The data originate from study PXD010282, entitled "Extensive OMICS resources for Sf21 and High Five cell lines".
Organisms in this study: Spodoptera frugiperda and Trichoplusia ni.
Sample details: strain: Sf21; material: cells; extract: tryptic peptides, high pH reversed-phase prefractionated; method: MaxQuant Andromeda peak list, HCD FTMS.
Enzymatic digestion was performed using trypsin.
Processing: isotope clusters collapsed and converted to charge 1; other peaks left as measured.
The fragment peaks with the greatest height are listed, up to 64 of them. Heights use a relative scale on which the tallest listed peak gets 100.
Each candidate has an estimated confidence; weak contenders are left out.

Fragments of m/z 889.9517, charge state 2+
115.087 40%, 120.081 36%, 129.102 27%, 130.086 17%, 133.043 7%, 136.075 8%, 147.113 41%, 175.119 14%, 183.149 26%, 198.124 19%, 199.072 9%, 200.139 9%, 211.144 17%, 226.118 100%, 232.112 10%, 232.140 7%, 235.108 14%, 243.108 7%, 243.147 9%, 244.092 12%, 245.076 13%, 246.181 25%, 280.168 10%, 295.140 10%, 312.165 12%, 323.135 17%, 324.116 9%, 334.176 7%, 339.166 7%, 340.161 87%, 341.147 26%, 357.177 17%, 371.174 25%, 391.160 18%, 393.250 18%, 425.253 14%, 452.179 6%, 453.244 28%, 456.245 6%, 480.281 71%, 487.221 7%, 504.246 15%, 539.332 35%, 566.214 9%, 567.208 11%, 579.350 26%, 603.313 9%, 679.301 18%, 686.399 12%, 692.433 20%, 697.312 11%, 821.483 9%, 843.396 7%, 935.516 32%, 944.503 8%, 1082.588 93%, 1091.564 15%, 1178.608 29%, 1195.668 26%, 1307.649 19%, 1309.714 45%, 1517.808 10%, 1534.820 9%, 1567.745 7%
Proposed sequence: EDPQNIFNELVSFVK
Confidence in the match: confident
Modified residues: none | Precursor error: +0.1 ppm | Explained intensity: 71% | Bonds covered: 12 of 14 | Measured neutral mass: 1777.889 Da
Labelled peaks:
  120.081 immonium F
  129.102 y1-H2O
  130.086 y1-NH3
  147.113 y1
  198.124 internal-PQ-CO
  226.118 internal-PQ
  235.108 internal-SF
  243.108 internal-QN
  244.092 internal-NE
  245.076 b2
  246.181 y2
  324.116 b3-H2O
  334.176 internal-VSF
  339.166 internal-NEL-H2O
  340.161 internal-PQN
  341.147 internal-DPQ
  357.177 internal-NEL
  391.160 internal-FNE
  393.250 y3
  452.179 b4-H2O
  453.244 internal-PQNI
  456.245 internal-NELV
  480.281 y4
  504.246 internal-IFNE
  566.214 b5-H2O
  567.208 b5-NH3
  579.350 y5
  679.301 b6-H2O
  692.433 y6
  697.312 b6
  821.483 y7
  935.516 y8
  1082.588 y9
  1195.668 y10
  1309.714 y11
  1517.808 y13-NH3
  1534.820 y13